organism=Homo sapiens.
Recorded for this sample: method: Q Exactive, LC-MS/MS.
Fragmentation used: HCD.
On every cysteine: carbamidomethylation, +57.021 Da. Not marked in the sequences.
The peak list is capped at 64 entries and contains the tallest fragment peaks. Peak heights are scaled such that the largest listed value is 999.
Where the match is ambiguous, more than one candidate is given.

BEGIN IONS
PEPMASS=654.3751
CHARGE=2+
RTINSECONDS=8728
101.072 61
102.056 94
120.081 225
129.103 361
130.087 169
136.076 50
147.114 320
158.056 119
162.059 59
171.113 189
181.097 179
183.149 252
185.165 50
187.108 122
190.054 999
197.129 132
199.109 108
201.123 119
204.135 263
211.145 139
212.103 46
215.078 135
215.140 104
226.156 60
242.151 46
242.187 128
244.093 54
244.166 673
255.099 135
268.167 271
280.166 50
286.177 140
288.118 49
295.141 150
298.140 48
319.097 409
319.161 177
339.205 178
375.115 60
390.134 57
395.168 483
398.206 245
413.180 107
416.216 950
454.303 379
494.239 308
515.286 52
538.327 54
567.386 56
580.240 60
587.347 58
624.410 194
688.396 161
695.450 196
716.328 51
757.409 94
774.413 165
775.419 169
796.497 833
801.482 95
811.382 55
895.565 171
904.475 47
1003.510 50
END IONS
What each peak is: y1 +K = 147.114, y2 +P = 244.166, y4 +PL = 454.303, y5 +L = 567.386, y6 +G = 624.410, y7 +A = 695.450, y8 +T = 796.497, y9 +V = 895.565, b2 +(carb)-GG = 158.056, b3 +G = 215.078, b5 +PT = 413.180, y1-H2O = 129.103, y1-NH3 = 130.087, y2-H2O = 226.156, y11-H2O²⁺ = 538.327, b5-H2O = 395.168, b6-H2O = 494.239, GGP internal = 212.103, AGL internal = 242.151, GLP internal = 268.167, AGLP internal = 339.205
Ranked matches:
1) (carb)-GGGPTVTAGLPLPK 0.99
Chemical formula: C58H98N16O18
Calculated mass: 1306.7245 Da
Error: +8.5 ppm
Matched intensity: 43%
Protein match: C-1-tetrahydrofolate synthase, cytoplasmic (MTHFD1, P11586)
Location: 708-721
Taxon: Homo sapiens
Order taken from the database: G1-G2, P4-T5, P11-L12